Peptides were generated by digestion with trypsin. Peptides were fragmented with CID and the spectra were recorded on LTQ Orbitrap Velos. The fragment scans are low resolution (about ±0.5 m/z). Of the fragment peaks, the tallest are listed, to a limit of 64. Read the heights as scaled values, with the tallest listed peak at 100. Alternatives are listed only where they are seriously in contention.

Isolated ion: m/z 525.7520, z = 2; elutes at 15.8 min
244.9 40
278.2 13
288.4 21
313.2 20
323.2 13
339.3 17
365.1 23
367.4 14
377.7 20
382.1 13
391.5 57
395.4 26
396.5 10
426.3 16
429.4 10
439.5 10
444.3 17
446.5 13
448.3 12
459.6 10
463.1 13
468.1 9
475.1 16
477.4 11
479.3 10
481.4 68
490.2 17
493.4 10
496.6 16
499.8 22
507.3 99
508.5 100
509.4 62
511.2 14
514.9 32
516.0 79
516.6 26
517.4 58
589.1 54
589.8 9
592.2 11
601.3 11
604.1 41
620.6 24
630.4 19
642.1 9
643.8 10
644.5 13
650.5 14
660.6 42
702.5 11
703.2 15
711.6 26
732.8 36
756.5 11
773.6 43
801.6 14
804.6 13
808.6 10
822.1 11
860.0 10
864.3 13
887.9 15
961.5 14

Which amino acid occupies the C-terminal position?
R (arginine).

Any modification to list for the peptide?
None.

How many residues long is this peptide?
It contains 9 residues.

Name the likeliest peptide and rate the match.
NYIANNADR (fairly confident, 95%)

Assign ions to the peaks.
| m/z | ion |
|---|---|
| 391.5 | b3 |
| 773.6 | y7 |
| 660.6 | y6 |
| 278.2 | b2 |

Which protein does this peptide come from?
1,3-beta-glucanosyltransferase (BN1723_011600, A0A0G4L8Z7), residues 424 to 432; it is shared, with other genes numbering 2.